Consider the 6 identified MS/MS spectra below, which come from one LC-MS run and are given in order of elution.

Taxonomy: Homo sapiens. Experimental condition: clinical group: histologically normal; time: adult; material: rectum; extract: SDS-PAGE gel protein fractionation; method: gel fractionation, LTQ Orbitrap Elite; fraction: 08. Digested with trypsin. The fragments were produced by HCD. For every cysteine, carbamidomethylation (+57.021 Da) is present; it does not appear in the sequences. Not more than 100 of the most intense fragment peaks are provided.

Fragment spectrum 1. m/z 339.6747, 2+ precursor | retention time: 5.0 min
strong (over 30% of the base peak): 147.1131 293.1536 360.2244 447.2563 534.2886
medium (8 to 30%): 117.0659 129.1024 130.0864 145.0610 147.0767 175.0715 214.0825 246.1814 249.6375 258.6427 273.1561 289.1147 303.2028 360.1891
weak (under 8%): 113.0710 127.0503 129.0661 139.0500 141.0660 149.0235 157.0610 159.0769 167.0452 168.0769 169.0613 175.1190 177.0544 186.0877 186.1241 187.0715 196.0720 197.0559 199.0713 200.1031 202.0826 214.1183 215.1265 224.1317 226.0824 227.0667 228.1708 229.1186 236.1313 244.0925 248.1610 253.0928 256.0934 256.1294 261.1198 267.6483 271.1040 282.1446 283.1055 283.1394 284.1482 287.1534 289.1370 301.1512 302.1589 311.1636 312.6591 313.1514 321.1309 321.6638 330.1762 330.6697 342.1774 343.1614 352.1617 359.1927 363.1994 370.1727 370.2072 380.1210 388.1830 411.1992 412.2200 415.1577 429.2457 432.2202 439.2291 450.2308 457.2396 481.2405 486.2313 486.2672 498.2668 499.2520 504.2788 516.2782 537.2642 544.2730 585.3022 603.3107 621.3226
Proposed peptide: GSSSGGVK
Reliability: 99%
Alternative assignments: -
Monoisotopic mass: 677.3344 Da
Protein: Keratin, type II cytoskeletal 1 (KRT1, P04264)
Organism: Homo sapiens
Measured neutral mass: 677.335 Da
Residues the ladder does not order: none
Annotated peaks:
117.0659: a2
127.0503: b2-H2O
129.1024: y1-H2O
130.0864: y1-NH3
145.0610: b2
147.0767: internal SS-CO
147.1131: y1
157.0610: internal SS-H2O
175.0715: internal SS
202.0826: internal SGG
214.0825: b3-H2O
214.1183: internal GGV
215.1265: y5-H2O^2
224.1317: y5^2
228.1708: y2-H2O
246.1814: y2
258.6427: y6-H2O^2
267.6483: y6^2
289.1147: internal SSGG
301.1512: internal SGGV
302.1589: y7-H2O^2
303.2028: y3
311.1636: y7^2
330.6697: precursor-H2O^2
360.2244: y4
415.1577: b6-H2O
429.2457: y5-H2O
447.2563: y5
516.2782: y6-H2O
534.2886: y6
603.3107: y7-H2O
621.3226: y7

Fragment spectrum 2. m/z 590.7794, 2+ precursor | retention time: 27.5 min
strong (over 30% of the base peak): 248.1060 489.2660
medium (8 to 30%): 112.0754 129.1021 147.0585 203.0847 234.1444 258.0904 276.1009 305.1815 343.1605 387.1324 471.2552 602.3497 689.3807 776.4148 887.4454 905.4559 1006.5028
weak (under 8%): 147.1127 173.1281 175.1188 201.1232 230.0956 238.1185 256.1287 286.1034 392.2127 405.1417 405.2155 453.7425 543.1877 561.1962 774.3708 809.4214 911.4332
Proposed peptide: (+43.01)-MTESSLPSASK
Reliability: 99%
Alternative assignments: -
Monoisotopic mass: 1179.5442 Da
Protein: Myosin-11 (MYH11, P35749)
Organism: Homo sapiens
Measured neutral mass: 1179.544 Da
Residues the ladder does not order: none
Annotated peaks:
129.1021: y1-H2O
147.0585: a1
147.1127: y1
173.1281: internal SL-CO
201.1232: internal SL
234.1444: y2
238.1185: internal PSA-H2O
248.1060: a2
256.1287: internal PSA
258.0904: b2-H2O
276.1009: b2
305.1815: y3
343.1605: internal PSAS
387.1324: b3-H2O
392.2127: y4
405.1417: b3
471.2552: y5-H2O
489.2660: y5
561.1962: b5-H2O
602.3497: y6
689.3807: y7
776.4148: y8
887.4454: y9-H2O
905.4559: y9
1006.5028: y10

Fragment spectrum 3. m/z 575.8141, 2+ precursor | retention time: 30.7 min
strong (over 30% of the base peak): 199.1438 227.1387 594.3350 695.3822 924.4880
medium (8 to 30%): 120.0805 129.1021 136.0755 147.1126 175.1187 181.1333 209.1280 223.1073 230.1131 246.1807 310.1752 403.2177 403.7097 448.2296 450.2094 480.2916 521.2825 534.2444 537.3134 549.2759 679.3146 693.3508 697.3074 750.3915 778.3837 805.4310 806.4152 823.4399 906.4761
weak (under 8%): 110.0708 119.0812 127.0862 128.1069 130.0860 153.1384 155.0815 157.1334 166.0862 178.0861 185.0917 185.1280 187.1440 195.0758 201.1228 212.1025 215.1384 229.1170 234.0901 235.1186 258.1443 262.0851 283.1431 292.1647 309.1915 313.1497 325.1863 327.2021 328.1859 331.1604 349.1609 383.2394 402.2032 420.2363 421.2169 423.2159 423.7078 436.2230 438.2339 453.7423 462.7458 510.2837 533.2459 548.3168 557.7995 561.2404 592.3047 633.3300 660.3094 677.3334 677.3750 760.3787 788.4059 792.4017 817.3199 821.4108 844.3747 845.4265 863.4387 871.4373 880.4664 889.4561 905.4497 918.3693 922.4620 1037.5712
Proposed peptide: (+42.01)-ALTQTGGPHVK
Reliability: 99%
Alternative assignments: -
Monoisotopic mass: 1149.6142 Da
Protein: Filamin-A (FLNA, P21333)
Organism: Homo sapiens
Measured neutral mass: 1149.614 Da
Residues the ladder does not order: none
Annotated peaks:
110.0708: Imm-H
127.0862: internal GP-CO
129.1021: y1-H2O
130.0860: y1-NH3
147.1126: y1
155.0815: internal GP
187.1440: internal LT-CO
199.1438: a2
209.1280: b2-H2O
212.1025: internal GGP
215.1384: internal LT
227.1387: b2
230.1131: internal TQ
235.1186: internal PH
246.1807: y2
310.1752: b3-H2O
313.1497: internal TGGP
328.1859: b3
331.1604: internal TQT
349.1609: internal GGPH
383.2394: y3
403.2177: y8-H2O^2
403.7097: y8-NH3^2
438.2339: b4-H2O
453.7423: y9-H2O^2
462.7458: y9^2
480.2916: y4
510.2837: y10-H2O^2
537.3134: y5
594.3350: y6
677.3750: y7-H2O
695.3822: y7
805.4310: y8-H2O
806.4152: y8-NH3
823.4399: y8
905.4497: b9
906.4761: y9-H2O
924.4880: y9
1037.5712: y10

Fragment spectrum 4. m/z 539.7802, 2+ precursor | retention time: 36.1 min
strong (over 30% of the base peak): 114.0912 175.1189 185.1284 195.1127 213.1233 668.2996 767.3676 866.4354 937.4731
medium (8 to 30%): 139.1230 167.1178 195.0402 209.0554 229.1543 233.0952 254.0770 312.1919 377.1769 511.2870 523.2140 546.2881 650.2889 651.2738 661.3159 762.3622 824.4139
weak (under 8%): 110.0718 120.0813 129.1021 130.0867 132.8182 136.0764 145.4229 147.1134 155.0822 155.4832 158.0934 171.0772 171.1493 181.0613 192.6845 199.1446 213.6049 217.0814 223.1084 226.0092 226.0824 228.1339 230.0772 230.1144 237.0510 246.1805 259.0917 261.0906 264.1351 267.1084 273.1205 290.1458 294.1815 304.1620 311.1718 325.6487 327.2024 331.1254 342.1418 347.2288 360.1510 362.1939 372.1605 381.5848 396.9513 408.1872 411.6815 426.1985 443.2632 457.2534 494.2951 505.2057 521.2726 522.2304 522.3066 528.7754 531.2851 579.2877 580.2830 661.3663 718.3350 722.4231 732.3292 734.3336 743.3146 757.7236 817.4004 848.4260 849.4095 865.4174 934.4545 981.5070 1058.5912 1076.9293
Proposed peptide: (+42.01)-VAVVQYSDR
Reliability: 99%
Alternative assignments: -
Monoisotopic mass: 1077.5455 Da
Protein: Collagen alpha-3(VI) chain (COL6A3, P12111)
Organism: Homo sapiens
Measured neutral mass: 1077.546 Da
Residues the ladder does not order: Q5-Y6
Annotated peaks:
114.0912: a1
136.0764: Imm-Y
158.0934: y1-NH3
171.1493: internal VV-CO
175.1189: y1
185.1284: a2
195.1127: b2-H2O
199.1446: internal VV
213.1233: b2
228.1339: internal VQ
273.1205: y2-NH3
290.1458: y2
294.1815: b3-H2O
312.1919: b3
325.6487: y5-H2O^2
327.2024: internal VVQ
360.1510: y3-NH3
377.1769: y3
522.2304: y4-H2O
523.2140: y4-NH3
650.2889: y5-H2O
651.2738: y5-NH3
668.2996: y5
767.3676: y6
848.4260: y7-H2O
849.4095: y7-NH3
866.4354: y7
937.4731: y8

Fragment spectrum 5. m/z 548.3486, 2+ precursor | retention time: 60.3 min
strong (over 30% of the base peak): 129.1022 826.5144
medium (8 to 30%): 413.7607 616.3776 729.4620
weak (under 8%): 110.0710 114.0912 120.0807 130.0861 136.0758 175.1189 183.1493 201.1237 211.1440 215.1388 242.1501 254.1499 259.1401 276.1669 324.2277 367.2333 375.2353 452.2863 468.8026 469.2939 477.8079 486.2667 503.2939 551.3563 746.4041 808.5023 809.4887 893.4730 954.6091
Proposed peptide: (+42.01)-VKPLLQVTR
Reliability: 99%
Alternative assignments: -
Monoisotopic mass: 1094.6812 Da
Measured neutral mass: 1094.683 Da
Residues the ladder does not order: none
Annotated peaks:
114.0912: a1
175.1189: y1
183.1493: internal PL-CO
201.1237: internal VT
211.1440: internal PL
242.1501: internal LQ
259.1401: y2-NH3
276.1669: y2
324.2277: internal PLL
367.2333: b3
375.2353: y3
413.7607: y7^2
452.2863: b8-H2O^2
468.8026: y8-H2O^2
469.2939: y8-NH3^2
477.8079: y8^2
486.2667: y4-NH3
503.2939: y4
551.3563: internal PLLQV
616.3776: y5
729.4620: y6
808.5023: y7-H2O
809.4887: y7-NH3
826.5144: y7
954.6091: y8

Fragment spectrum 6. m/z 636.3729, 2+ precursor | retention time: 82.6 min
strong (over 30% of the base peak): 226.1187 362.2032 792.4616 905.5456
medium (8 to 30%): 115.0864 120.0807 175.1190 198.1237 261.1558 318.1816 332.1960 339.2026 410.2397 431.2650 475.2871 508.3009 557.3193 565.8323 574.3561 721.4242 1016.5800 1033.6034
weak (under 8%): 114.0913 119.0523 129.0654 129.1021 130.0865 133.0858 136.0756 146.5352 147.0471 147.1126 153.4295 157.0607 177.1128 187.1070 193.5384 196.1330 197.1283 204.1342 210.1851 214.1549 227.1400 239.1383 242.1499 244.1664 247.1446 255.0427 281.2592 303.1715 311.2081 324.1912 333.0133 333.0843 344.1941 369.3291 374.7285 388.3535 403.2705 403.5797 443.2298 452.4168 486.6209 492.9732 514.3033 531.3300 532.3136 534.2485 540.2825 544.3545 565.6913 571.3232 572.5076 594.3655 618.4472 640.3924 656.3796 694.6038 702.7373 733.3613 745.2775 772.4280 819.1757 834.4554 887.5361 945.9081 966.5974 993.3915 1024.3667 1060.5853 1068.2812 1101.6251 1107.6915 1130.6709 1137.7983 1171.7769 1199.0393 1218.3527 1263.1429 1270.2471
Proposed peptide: (+42.01)-VPQIAFVITGGK
Reliability: 99%
Alternative assignments: -
Monoisotopic mass: 1270.7285 Da
Protein: Collagen alpha-3(VI) chain (COL6A3, P12111)
Organism: Homo sapiens
Measured neutral mass: 1270.731 Da
Residues the ladder does not order: none
Annotated peaks:
114.0913: a1
120.0807: Imm-F
129.1021: y1-H2O
130.0865: y1-NH3
147.1126: y1
187.1070: y2-NH3
198.1237: internal PQ-CO
204.1342: y2
214.1549: internal QI-CO
226.1187: internal PQ
239.1383: b2
242.1499: internal QI
247.1446: internal FV
261.1558: y3
318.1816: internal AFV
332.1960: internal IAF
339.2026: a3
344.1941: y4-H2O
362.2032: y4
410.2397: internal PQIA
431.2650: internal IAFV
475.2871: y5
508.3009: y10-H2O^2
565.8323: y11^2
574.3561: y6
656.3796: internal PQIAFV
721.4242: y7
792.4616: y8
887.5361: y9-H2O
905.5456: y9
1016.5800: y10-NH3
1033.6034: y10